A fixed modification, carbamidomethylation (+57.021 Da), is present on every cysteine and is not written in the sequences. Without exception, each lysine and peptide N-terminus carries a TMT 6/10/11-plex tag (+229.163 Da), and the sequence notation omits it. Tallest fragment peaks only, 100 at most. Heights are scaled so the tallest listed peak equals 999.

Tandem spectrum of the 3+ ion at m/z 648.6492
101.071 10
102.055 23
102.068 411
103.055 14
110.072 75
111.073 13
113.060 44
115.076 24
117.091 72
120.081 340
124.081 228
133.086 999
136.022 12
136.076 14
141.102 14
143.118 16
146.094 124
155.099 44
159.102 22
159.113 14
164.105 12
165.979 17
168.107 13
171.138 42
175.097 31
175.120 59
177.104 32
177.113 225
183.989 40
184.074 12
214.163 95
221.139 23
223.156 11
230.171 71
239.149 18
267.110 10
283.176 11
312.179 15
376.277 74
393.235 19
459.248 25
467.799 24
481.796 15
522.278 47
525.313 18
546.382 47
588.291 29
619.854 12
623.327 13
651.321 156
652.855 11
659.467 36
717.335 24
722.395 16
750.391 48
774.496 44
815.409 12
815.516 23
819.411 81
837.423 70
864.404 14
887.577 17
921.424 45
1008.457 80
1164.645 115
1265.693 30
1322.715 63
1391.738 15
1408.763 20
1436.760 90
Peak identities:
175.120 y1 +R
312.179 y2 +H
459.248 y3 +F
588.291 y4 +E
717.335 y5 +E
864.404 y6 +F
921.424 y7 +G
1008.457 y8 +S
393.235 b1 +Y
522.278 b2 +E
651.321 b3 +E
750.391 b4 +V
837.423 b5 +S
819.411 b5-18
623.327 a3
722.395 a4
102.055 immonium E
110.072 immonium H
120.081 immonium F
136.076 immonium Y
230.171 intact tag
Sequence: YEEVSVSGFEEFHR
Probability correct: 99%
Next best: nothing close
Formula: C85[13C]4H127N20[15N]O28
Calculated mass: 1942.9264 Da
Precursor error: -0.3 ppm
Matched intensity: 28%
Bond coverage: 13 of 13
From protein: Thioredoxin domain-containing protein 17 (TXNDC17, Q9BRA2)
Taxon: Homo sapiens
Residues whose order the peaks leave open: none

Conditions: The sample material stems from Homo sapiens. Digestion was done with trypsin. Data were collected on Q Exactive HF-X. Fragments with a clear isotope pattern were recalculated as singly charged ions.